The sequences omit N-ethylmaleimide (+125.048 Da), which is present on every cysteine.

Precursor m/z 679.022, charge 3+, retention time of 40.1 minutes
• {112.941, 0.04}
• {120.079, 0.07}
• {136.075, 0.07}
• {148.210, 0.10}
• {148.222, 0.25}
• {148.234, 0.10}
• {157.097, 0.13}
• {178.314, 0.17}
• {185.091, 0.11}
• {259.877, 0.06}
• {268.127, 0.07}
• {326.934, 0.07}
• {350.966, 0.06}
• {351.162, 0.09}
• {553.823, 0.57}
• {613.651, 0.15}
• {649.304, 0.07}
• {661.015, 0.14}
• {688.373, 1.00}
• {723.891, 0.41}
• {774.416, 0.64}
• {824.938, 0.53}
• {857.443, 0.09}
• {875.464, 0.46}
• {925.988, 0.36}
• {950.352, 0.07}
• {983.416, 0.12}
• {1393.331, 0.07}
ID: SPTTTTAPGDQPVRPSLPGR
Assignment confidence: very likely, 90%
Close rivals: none in contention
Modifications: none; Elemental formula: C86H143N27O30; Calculated mass: 2034.0494 Da; Intensity explained: 70%; Backbone bonds with an ion: 7 of 19; From protein: dolichol kinase (FGENESH: predicted gene_1.481, A0A0K3C7Z9); Location: 51-70; Observed mass: 2034.044 Da
Matched peaks: 157.10 (a2), 185.09 (b2), 268.13 (b3-H2O), 553.82 (y10^2), 688.37 (y13^2), 723.89 (y14^2), 774.42 (y15^2), 824.94 (y16^2), 875.46 (y17^2), 925.99 (y18^2)

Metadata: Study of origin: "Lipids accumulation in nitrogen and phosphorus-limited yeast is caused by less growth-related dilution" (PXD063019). The study covers Yarrowia lipolytica and Rhodotorula toruloides. Conditions of this sample: strain: IFO0880; material: cells; method: label-free data-dependent acquisition, Orbitrap Fusion Lumos. Cleaved with trypsin. The method of fragmentation was HCD.